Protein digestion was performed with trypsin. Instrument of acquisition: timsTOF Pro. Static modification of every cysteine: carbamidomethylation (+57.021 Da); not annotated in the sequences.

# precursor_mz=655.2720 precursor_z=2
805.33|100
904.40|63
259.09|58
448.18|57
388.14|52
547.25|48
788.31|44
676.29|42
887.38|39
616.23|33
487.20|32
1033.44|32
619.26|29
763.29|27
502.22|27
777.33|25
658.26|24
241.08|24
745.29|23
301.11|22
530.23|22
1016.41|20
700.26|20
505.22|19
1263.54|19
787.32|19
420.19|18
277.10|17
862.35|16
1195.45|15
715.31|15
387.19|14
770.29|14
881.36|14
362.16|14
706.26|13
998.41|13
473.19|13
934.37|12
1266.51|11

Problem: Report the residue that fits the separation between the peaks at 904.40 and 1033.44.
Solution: For a gap of 129.04, the match is glutamate (E), with residue mass 129.04.

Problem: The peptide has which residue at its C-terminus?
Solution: Glutamate, symbol E.

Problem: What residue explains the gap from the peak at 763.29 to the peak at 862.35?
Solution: The spacing of 99.06 matches valine (V), whose residue mass is 99.07.

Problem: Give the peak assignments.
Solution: [(277.10, "y2"), (763.29, "y6"), (862.35, "y7"), (301.11, "b3"), (448.18, "b4"), (547.25, "b5"), (676.29, "b6"), (805.33, "b7"), (904.40, "b8"), (1033.44, "b9"), (259.09, "y2-H2O"), (388.14, "y3-H2O"), (487.20, "y4-H2O"), (616.23, "y5-H2O"), (745.29, "y6-H2O"), (530.23, "b5-NH3"), (787.32, "b7-H2O"), (788.31, "b7-NH3"), (887.38, "b8-NH3"), (1016.41, "b9-NH3"), (420.19, "a4"), (505.22, "internal-FVEE")]

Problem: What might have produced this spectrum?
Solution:
1. DANFVEEVEEE	firm

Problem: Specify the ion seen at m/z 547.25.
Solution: The m/z 547.25 peak is b5, meaning the first 5 residues (DANFV), charge 1+.